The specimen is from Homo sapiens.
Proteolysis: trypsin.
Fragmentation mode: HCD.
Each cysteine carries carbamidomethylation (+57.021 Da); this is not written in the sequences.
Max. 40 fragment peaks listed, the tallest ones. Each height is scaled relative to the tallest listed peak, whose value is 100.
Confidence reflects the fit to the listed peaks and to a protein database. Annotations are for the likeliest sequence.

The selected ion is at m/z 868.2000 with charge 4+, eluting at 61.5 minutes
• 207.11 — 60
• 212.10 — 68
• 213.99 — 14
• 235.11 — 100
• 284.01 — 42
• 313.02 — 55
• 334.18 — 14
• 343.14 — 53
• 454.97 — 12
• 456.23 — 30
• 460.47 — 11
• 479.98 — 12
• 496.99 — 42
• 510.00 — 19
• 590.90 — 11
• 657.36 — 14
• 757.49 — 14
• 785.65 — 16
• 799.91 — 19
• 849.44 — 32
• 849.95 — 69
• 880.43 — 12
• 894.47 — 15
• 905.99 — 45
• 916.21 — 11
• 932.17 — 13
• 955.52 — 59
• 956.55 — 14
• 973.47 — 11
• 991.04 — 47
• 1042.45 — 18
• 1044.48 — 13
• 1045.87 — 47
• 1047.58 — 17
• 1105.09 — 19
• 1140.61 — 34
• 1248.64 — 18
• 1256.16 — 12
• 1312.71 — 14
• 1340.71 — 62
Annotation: 799.91 -> y14++, 849.44 -> y15++ +V, 905.99 -> y16++ +L, 955.52 -> y17++ +V, 991.04 -> y18++ +A, 1047.58 -> y19++ +L, 1105.09 -> y20++ +D, 1140.61 -> y21++ +A, 1340.71 -> y26++, 235.11 -> b2 +SF, 334.18 -> b3 +V, 1044.48 -> b11-H2O, 207.11 -> a2
Top hit: SFVPN[Deamidated]MIGGASQADLAVLVISARKGEFETGFEK
Estimated probability: 0.70
Also possible: SFVPNMIGGASQADLAVLVISARKGEFETGFEK at M+1 (prob. 0.10); SFVPNMIGGASQ[Deamidated]ADLAVLVISARKGEFETGFEK (prob. 0.05)
Observed mass: 3468.771 Da